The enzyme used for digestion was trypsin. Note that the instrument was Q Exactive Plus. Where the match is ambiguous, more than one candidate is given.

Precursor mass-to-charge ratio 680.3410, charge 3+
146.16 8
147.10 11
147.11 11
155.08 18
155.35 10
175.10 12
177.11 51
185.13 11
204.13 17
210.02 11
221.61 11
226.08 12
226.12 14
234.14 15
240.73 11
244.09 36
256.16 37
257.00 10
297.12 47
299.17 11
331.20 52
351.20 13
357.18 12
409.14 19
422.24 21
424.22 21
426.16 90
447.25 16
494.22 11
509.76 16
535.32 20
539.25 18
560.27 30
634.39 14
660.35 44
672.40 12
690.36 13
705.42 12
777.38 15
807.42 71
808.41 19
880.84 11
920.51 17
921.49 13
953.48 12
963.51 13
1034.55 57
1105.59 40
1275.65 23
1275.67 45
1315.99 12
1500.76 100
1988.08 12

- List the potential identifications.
  (pyro)-QANELPGAPSQEEAVIAFGK, probability 0.99

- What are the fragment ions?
  1500.76 → y15
426.16 → b4
807.42 → y16++
297.12 → b3
244.09 → int(NE)
1275.65 → y12
422.24 → y4
535.32 → y5
409.14 → b4-NH3
155.08 → a2
539.25 → b5
204.13 → y2
226.12 → int(PGA)
634.39 → y6
963.51 → y9
351.20 → y3
705.42 → y7
357.18 → int(NEL)
226.08 → int(NE-H2O)
147.11 → y1
185.13 → int(IA)